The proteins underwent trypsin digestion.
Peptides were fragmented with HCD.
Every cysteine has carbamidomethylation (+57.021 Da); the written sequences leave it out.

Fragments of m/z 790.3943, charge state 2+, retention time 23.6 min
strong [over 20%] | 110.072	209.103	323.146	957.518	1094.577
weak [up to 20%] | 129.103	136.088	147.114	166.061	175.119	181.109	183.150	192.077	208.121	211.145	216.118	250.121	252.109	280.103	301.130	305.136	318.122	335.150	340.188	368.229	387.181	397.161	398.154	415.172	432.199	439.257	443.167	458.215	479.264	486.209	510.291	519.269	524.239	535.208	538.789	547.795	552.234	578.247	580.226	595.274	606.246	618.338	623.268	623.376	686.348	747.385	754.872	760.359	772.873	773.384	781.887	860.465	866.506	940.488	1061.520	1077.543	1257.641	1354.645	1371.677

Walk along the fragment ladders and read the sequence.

The neutral mass of the precursor (m/z 790.3943, 2+) is 1578.774 Da.

Start at 19.018 (water plus a proton) and follow the y series from the C-terminus:
y1 175.119: +156.101 = R
y2 335.150: +160.031 = C(+57.02)
y4 519.269: +184.119 = possibly A + L/I
y5 618.338: +99.069 = V
y6 747.385: +129.047 = E
y7 860.465: +113.080 = L/I
y8 957.518: +97.053 = P
y9 1094.577: +137.059 = H
y10 1257.641: +163.064 = Y
y11 1371.677: +114.036 = N
What is left from the last y ion to MH+: 208.10 = possibly A + H

The b ladder begins at 1.007 (a proton) and is read from the N-terminus:
b2 209.103: +208.096 = possibly A + H
b3 323.146: +114.043 = N
b4 486.209: +163.063 = Y
b5 623.268: +137.059 = H
b? 1061.520: +438.252 = a stretch that the mass alone does not identify

Putting the steps together: (208.096 Da)NYHPLEV(184.119 Da)CR. This is not a full sequence. Mass does not tell L from I, so L stands for either.

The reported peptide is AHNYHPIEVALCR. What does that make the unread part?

The gap of 208.096 is AH, calculated 208.096.
The gap of 184.119 is AL, calculated 184.121.
Its calculated mass is 1578.773 Da, and the precursor gives 1578.774.

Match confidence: 99%
Identified fragments: y(1) 175.12, y(2) 335.15, y(4) 519.27, y(5) 618.34, y(6) 747.39, y(7) 860.47, y(8) 957.52, y(8)^2 479.26, y(9) 1094.58, y(9)^2 547.80, y(10) 1257.64, y(11) 1371.68, y(11)^2 686.35, y(12)^2 754.87, b(2) 209.10, b(3) 323.15, b(4) 486.21, b(5) 623.27, b(9) 1061.52, y(2)-NH3 318.12, y(8)-NH3 940.49, y(9)-NH3 1077.54, y(9)-H2O^2 538.79, y(11)-NH3 1354.65, b(3)-H2O 305.14, b(5)-NH3 606.25, a(2) 181.11, a(4) 458.22, a(5) 595.27, parent-NH3^2 781.89, int. PI-CO 183.15, int. PI 211.15, int. HN 252.11, int. YH 301.13, int. PIE 340.19, int. HNY 415.17, int. PIEV 439.26, int. PIEVA 510.29, int. HNYH 552.23, int. PIEVAL 623.38, H immonium 110.07